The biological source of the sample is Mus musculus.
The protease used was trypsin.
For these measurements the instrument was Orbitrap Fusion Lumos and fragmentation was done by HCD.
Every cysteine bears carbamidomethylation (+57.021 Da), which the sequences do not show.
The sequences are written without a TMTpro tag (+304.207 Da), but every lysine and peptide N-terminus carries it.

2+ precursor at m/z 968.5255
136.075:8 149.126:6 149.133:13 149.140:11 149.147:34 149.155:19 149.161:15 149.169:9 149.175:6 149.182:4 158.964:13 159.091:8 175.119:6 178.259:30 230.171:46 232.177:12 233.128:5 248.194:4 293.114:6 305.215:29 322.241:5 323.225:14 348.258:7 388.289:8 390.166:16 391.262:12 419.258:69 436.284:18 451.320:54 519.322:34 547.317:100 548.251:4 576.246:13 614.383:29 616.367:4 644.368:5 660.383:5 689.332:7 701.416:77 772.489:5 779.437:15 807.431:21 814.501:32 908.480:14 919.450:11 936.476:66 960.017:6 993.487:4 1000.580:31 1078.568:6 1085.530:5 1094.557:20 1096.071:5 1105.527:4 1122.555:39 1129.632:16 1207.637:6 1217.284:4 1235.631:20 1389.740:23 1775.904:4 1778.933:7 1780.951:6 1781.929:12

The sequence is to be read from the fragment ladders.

The precursor sits at m/z 968.5255 with charge 2+, so the neutral mass is 1935.036 Da.

y-ion series, C-terminus onward, starting at 19.018 (water plus a proton):
y1 451.320: +432.302 = K(+304.21)
y2 614.383: +163.063 = Y
y3 701.416: +87.033 = S
y4 814.501: +113.085 = L/I
y5 1000.580: +186.079 = W
y6 1129.632: +129.052 = E
y8 1389.740: +260.108 = a gap that may be L/I + M(+15.99), or P + Y (this step gives no order)
Whole peptide (MH+) minus the last y ion: 546.30 = a gap that may be N + Q, after taking off the terminal +304.21 (this step gives no order)

b-ion ladder, read starting at the N-terminus, from a single proton (1.007):
b1 419.258: +418.251 = N with the terminal +304.21
b2 547.317: +128.059 = Q
b3 644.368: +97.051 = P
b4 807.431: +163.063 = Y
b5 936.476: +129.045 = E
b6 1122.555: +186.079 = W
b7 1235.631: +113.076 = L/I
What is left from the last b ion to MH+ less water: 682.40 = unidentified residues

The match is the peptide NQPYEWISYK. Its calculated mass is 1935.039 Da. These steps cannot tell L from I.

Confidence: 0.99
Assigned peaks: imm Y 136.08, imm W 159.09, int. YE 293.11, cleaved tag 305.22, int. PYE 390.17, a1 391.26, b1 419.26, y1 451.32, a2 519.32, b2 547.32, int. PYEW 576.25, y2 614.38, b3 644.37, int. PYEWI 689.33, y3 701.42, a4 779.44, b4 807.43, y4 814.50, a5 908.48, b5-NH3 919.45, b5 936.48, precursor-NH3++ 960.02, y5 1000.58, a6 1094.56, b6-NH3 1105.53, b6 1122.56, y6 1129.63, a7 1207.64, b7 1235.63, y8 1389.74